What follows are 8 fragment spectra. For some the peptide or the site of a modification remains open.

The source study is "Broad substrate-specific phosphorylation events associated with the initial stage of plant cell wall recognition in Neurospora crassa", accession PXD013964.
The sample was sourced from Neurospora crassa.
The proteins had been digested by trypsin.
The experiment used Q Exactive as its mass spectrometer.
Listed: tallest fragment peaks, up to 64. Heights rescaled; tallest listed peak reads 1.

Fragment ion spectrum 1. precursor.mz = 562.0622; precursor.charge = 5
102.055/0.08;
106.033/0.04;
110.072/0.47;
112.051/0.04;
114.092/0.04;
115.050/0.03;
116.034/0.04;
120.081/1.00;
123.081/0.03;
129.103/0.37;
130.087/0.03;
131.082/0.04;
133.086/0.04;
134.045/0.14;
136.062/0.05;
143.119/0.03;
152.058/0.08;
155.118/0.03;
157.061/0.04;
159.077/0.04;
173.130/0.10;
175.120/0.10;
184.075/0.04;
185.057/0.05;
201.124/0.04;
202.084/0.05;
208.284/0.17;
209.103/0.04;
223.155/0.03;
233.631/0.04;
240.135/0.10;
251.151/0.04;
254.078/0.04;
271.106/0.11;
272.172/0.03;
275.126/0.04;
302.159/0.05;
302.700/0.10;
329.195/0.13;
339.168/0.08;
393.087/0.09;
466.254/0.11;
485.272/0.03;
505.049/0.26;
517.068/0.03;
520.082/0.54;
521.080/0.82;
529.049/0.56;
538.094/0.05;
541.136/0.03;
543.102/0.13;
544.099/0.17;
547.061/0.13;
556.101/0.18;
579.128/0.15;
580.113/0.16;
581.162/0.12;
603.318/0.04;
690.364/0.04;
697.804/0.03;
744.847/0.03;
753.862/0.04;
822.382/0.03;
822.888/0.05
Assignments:
y1 +R: 175.120
y2 +P: 272.172
y3 +G: 329.195
y4 +H: 466.254
y4^2+: 233.631
y5 +H: 603.318
y5^2+: 302.159
y13^2+: 753.862
y14^2+ +H: 822.382
b2 +SN: 202.084
y13-H2O^2+: 744.847
b2-H2O: 184.075
b2-NH3: 185.057
b3-H3PO4: 271.106
imm. E: 102.055
imm. H: 110.072
y14^2+ isotope: 822.888
Leading candidate: SNS(ph)ISALSLAHHLSSKEEDDHHGPR selected as M+2
Match probability: 0.55
Other possibilities: SNSIS(ph)ALSLAHHLSSKEEDDHHGPR selected as M+2 [0.20]; SNSISALS(ph)LAHHLSSKEEDDHHGPR selected as M+2 [0.05]; S(ph)NSISALSLAHHLSSKEEDDHHGPR selected as M+2 [0.05]; something unlisted [0.15]
Protein match: NIF domain-containing protein (NCU08948, V5IMU7); Residues: 22-46

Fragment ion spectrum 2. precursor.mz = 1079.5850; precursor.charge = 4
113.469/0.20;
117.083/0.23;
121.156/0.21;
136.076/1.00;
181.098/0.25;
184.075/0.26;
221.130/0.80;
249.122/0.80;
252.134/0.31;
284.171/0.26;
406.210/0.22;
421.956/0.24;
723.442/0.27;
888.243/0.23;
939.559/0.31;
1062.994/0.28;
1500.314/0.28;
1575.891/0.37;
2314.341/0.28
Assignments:
y2 +HK: 284.171
y8: 939.559
y14: 1575.891
b2 +TF: 249.122
a2: 221.130
imm. Y: 136.076
Leading candidate: TFYPLPYQVYYGALALPTASYTASVNAPLQILSQLLTHK selected as M+2
Match probability: 0.50
Other possibilities: something unlisted [0.50]

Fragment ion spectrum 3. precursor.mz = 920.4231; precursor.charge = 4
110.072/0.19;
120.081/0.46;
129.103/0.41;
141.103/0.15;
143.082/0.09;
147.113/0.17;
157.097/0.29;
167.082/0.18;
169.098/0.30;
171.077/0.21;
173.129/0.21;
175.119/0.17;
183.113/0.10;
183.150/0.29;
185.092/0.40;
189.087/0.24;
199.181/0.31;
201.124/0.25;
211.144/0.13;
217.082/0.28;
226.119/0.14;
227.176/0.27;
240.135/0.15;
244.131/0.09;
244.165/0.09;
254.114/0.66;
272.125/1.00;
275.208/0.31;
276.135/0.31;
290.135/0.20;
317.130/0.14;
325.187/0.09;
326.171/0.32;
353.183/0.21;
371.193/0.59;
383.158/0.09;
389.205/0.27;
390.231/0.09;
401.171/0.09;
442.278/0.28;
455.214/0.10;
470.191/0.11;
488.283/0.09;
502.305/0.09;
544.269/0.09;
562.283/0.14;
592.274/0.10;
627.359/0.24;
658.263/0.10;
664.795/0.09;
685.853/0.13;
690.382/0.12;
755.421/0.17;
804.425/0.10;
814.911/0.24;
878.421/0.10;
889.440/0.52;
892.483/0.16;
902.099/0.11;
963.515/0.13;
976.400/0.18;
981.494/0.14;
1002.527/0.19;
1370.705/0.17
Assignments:
y1 +K: 147.113
y2 +K: 275.208
y3 +D: 390.231
y5 +GD: 562.283
y6 +K: 690.382
b2 +LI: 227.176
b4 +FQ: 502.305
y1-H2O: 129.103
y4-H2O^2+: 244.131
y5-H2O: 544.269
y16-H3PO4^2+: 814.911
a2: 199.181
imm. F: 120.081
Leading candidate: LIFQVC(cam)GVSSPSPSSESSTPAATSDDVS(ph)IKGDDKK selected as M+2
Match probability: 0.15
Other possibilities: LIFQVC(cam)GVSSPSPSSESSTPAATS(ph)DDVSIKGDDKK selected as M+2 [0.10]; LIFQVC(cam)GVSS(ph)PSPSSESSTPAATSDDVSIKGDDKK selected as M+2 [0.10]; LIFQVC(cam)GVSSPSPSSESSTPAAT(ph)SDDVSIKGDDKK selected as M+2 [0.05]; something unlisted [0.60]

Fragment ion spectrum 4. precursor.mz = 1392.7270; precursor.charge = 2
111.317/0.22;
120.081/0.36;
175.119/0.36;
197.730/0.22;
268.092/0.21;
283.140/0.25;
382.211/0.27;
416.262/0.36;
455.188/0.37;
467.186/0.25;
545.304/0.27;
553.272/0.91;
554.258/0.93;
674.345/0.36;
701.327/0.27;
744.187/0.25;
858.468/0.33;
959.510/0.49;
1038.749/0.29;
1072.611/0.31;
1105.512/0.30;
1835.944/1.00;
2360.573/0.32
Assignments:
y1 +R: 175.119
y4 +GIA: 416.262
y5 +E: 545.304
y6 +E: 674.345
y8 +AL: 858.468
y9 +T: 959.510
b6-NH3: 455.188
b7-H2O: 553.272
b7-NH3: 554.258
b8-NH3: 701.327
imm. F: 120.081
Leading candidate: GNTAAGVFTQPYALGYVLTALEEGIAR selected as M+2
Match probability: 0.85
Other possibilities: something unlisted [0.15]
Bonds covered: 6 of 26; Protein match: dihydroorotase (NCU04323, V5IMU0); Residues: 308-334

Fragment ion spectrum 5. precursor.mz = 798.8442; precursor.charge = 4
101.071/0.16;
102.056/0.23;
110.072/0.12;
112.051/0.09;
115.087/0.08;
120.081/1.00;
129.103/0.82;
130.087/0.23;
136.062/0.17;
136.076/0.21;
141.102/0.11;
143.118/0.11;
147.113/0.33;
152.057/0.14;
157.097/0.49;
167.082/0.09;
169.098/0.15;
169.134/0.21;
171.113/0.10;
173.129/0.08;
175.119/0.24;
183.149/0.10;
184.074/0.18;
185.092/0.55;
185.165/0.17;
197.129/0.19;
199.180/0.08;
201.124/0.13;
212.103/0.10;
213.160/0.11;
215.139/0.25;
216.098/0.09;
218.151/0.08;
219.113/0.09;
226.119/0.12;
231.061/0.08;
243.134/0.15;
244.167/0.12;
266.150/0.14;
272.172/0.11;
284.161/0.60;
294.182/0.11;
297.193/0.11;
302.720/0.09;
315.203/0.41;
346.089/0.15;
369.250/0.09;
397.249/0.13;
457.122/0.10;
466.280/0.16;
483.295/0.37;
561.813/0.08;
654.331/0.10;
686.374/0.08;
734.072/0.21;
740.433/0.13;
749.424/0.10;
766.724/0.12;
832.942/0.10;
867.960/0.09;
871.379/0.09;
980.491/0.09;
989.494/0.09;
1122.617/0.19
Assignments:
y1 +K: 147.113
y2 +A: 218.151
y3 +P: 315.203
y5 +PA: 483.295
y7 +EK: 740.433
b2 +SP: 185.092
b3 +V: 284.161
b4 +L: 397.249
b8: 871.379
y1-H2O: 129.103
y1-NH3: 130.087
y2-NH3: 201.124
y3-H2O: 297.193
y11-H3PO4: 1122.617
y11-H3PO4^2+: 561.813
y16-H3PO4^2+: 832.942
b2-H2O: 167.082
b3-H2O: 266.150
a2: 157.097
a4: 369.250
internal-PA-CO: 141.102
internal-PA: 169.098
internal-PV-CO: 169.134
internal-VL-CO: 185.165
internal-PV: 197.129
internal-VL: 213.160
internal-LE-CO: 215.139
internal-DD: 231.061
internal-LE: 243.134
internal-DDD: 346.089
imm. E: 102.056
imm. F: 120.081
Leading candidate: SPVLEDDDFES(ph)DADDKILS(ph)EAEKPAPAK selected as M+1
Match probability: 0.90
Bonds covered: 9 of 27; Protein match: DNA topoisomerase 2 (NCU06338, V5IMJ3); Residues: 1649-1676

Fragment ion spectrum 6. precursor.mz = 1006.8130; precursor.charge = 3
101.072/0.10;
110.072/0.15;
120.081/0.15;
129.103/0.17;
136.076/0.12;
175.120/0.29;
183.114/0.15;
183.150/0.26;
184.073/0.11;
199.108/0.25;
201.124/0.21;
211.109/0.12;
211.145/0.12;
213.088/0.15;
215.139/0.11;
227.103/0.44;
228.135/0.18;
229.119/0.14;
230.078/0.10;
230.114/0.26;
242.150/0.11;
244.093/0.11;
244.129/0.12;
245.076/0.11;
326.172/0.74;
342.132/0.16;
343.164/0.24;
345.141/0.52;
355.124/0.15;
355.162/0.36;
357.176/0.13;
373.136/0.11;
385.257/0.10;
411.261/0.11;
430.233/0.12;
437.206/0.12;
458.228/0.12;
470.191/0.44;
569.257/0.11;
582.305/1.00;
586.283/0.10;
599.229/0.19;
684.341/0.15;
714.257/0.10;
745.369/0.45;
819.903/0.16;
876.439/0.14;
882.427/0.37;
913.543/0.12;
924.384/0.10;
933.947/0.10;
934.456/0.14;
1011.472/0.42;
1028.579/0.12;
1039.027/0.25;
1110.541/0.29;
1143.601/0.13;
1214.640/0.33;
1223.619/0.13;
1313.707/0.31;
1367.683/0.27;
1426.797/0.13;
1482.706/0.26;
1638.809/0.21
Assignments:
y1 +R: 175.120
y4 +PYF: 582.305
y5 +Y: 745.369
y6 +H: 882.427
y7 +E: 1011.472
y8 +V: 1110.541
y9 +L: 1223.619
y11 +GS: 1367.683
y11^2+: 684.341
y12 +D: 1482.706
y14 +GV: 1638.809
y14^2+: 819.903
y15^2+ +I: 876.439
y16^2+ +D: 933.947
y18^2+ +PI: 1039.027
b2 +LN: 228.135
b3 +D: 343.164
b5 +PE: 569.257
b2-NH3: 211.109
internal-SL-H2O: 183.114
internal-PI-CO: 183.150
internal-PE-CO: 199.108
internal-SL: 201.124
internal-PI: 211.145
internal-DP: 213.088
internal-PE: 227.103
internal-ID: 229.119
internal-ND: 230.078
internal-QD: 244.093
internal-DE: 245.076
internal-PID: 326.172
internal-DPE: 342.132
internal-EQD-H2O: 355.124
internal-PEQ: 355.162
internal-EQD: 373.136
internal-DPEQ: 470.191
internal-PEQDE: 599.229
imm. Q: 101.072
imm. H: 110.072
imm. F: 120.081
imm. Y: 136.076
y16^2+ isotope: 934.456
Leading candidate: LNDPEQDEPIDIGVDGSLVEHYPYFR selected as M+1
Match probability: 0.98
Bonds covered: 16 of 25; Protein match: glucokinase (NCU00575, Q7SF75); Residues: 666-691

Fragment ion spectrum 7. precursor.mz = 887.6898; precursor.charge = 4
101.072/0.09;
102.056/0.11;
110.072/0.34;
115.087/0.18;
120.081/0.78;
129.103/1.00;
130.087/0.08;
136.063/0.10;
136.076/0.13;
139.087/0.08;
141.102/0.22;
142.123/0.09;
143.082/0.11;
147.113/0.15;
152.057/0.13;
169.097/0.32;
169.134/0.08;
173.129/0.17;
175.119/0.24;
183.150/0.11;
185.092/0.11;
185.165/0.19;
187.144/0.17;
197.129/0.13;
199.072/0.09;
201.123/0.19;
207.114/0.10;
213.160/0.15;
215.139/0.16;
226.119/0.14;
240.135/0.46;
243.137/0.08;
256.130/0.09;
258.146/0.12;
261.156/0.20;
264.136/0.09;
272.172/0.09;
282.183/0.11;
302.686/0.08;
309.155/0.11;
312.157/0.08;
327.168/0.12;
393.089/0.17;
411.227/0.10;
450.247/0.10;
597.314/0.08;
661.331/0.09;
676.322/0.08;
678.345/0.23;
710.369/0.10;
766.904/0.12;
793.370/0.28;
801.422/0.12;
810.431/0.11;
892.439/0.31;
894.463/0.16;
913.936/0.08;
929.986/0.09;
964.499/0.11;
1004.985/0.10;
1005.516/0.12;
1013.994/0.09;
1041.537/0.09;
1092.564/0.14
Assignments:
y1 +K: 147.113
y2 +N: 261.156
y6: 678.345
y7 +D: 793.370
y8 +V: 892.439
y9 +I: 1005.516
y10 +S: 1092.564
b2 +EK: 258.146
y1-H2O: 129.103
y1-NH3: 130.087
b2-H2O: 240.135
b3-H3PO4: 327.168
b17-H3PO4^2+: 929.986
a1: 102.056
internal-SPA: 256.130
internal-PAI: 282.183
internal-PAIE: 411.227
imm. H: 110.072
imm. Y: 136.076
Leading candidate: EKS(ph)PPGYHDGRPVIMVLSPAIESIVDSSKDNK selected as M+2
Match probability: 0.80
Other possibilities: EKSPPGYHDGRPVIMVLS(ph)PAIESIVDSSKDNK selected as M+2 [0.10]
Protein match: Uncharacterized protein (NCU07191, Q7RZ13); Residues: 640-671

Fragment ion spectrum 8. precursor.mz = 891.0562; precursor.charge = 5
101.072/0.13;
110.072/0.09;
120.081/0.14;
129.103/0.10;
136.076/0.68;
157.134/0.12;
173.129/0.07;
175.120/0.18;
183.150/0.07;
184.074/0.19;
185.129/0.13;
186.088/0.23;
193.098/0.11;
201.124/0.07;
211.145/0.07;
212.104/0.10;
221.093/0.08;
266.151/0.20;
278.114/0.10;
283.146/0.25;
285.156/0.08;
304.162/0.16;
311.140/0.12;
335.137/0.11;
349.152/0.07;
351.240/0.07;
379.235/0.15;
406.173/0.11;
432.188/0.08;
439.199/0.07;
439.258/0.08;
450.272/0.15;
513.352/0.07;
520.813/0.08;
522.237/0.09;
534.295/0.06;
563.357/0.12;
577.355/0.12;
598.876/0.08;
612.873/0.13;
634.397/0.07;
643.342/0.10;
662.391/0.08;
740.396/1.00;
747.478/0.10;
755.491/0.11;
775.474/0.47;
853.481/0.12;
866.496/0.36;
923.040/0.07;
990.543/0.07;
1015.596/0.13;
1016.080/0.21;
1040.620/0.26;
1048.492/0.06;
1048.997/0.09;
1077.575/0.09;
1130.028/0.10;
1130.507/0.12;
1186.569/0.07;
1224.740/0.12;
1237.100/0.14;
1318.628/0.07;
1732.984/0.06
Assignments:
y1 +R: 175.120
y2 +E: 304.162
y5 +PLE: 643.342
y6 +P: 740.396
y7 +L: 853.481
y8 +H: 990.543
y9 +S: 1077.575
y16^2+: 1048.492
y17^2+ +Y: 1130.028
y18^2+ +L: 1186.569
y19^2+ +T: 1237.100
y20^2+ +Y: 1318.628
b6: 662.391
b7 +I: 775.474
b10 +PPA: 1040.620
b10^2+: 520.813
b11^2+ +L: 577.355
b12 +A: 1224.740
b12^2+: 612.873
b7-H2O^2+: 379.235
a6: 634.397
a7: 747.478
internal-AL-CO: 157.134
internal-IS-CO: 173.129
internal-IP-CO: 183.150
internal-AL: 185.129
internal-NA: 186.088
internal-YG-CO: 193.098
internal-IS: 201.124
internal-IP: 211.145
internal-YG: 221.093
internal-PPA: 266.151
internal-YN: 278.114
internal-GYN: 335.137
internal-YNA: 349.152
internal-AGYN: 406.173
internal-PPALA: 450.272
internal-PPALAL: 563.357
imm. H: 110.072
imm. Y: 136.076
y16^2+ isotope: 1048.997
Leading candidate: KISLYGIPPALALAGYNAYTLYNEHWEHWSHLPPLEER selected as M+2
Match probability: 0.80
Other possibilities: KISLYGIPPALALAGYN(deam)AYTLYNEHWEHWSHLPPLEER selected as M+1 [0.10]
Protein match: Cytochrome c oxidase subunit 13, mitochondrial (eat-5, V5IRD7); Residues: 62-99